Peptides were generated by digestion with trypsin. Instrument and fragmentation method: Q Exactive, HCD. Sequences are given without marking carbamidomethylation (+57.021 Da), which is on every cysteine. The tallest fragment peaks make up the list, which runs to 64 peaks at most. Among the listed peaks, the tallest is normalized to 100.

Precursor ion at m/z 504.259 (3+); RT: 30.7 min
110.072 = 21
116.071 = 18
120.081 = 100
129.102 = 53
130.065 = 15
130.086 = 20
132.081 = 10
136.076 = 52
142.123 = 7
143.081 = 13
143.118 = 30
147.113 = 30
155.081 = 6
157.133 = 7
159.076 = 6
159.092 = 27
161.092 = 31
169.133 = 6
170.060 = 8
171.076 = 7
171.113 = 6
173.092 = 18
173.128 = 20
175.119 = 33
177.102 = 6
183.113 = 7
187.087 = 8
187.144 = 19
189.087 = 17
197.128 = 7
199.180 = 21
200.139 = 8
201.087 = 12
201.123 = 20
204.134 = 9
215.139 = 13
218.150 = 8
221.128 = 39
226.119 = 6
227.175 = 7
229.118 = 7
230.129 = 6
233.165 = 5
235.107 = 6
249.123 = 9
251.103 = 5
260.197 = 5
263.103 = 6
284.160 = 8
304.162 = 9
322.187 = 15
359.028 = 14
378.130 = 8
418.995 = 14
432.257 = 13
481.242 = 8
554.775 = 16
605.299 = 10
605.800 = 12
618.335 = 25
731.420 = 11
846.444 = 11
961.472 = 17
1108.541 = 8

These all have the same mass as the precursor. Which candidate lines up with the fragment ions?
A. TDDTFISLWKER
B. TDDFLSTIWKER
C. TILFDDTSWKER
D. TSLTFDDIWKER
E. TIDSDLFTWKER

D. Counting the matched b and y ions gives 5 for A, 5 for B, 5 for C, 12 for D and 5 for E.

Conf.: very strong
Matched peaks:
120.081	immonium F
159.092	immonium W
161.092	a2
171.076	b2-H2O
175.119	y1
189.087	b2
284.160	b3-H2O
304.162	y2
378.130	int(FDD)
432.257	y3
481.242	y7^2
554.775	y8^2
605.299	y9^2
605.800	y9^2 isotope
618.335	y4
731.420	y5
846.444	y6
961.472	y7
1108.541	y8